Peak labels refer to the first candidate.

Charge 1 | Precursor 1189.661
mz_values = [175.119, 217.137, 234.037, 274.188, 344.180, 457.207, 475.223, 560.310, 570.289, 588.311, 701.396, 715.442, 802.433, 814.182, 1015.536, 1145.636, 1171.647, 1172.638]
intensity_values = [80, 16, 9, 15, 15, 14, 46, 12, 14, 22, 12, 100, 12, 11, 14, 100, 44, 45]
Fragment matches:
  175.119 y_1
  217.137 a_2
  274.188 y_2
  344.180 int(ITE)
  475.223 b_4
  560.310 a_5
  570.289 b_5-H2O
  588.311 b_5
  701.396 b_6
  715.442 y_6
  802.433 b_7
  1015.536 b_9
  1171.647 parent-H2O
  1172.638 parent-NH3
Putative peptide: MITEIITNVR 0.99
Modified residues: none
Chemical formula: C51H92N14O16S
Calculated monoisotopic mass: 1188.6536 Da
Explained intensity: 77%
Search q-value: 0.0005
Residues the ladder does not order: M1-E4

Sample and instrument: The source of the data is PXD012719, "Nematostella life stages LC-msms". Sample from Nematostella vectensis. Digest: trypsin. The mass spectrometer used for acquisition was Q Exactive. Processing: isotope clusters collapsed and converted to charge 1; other peaks left as measured.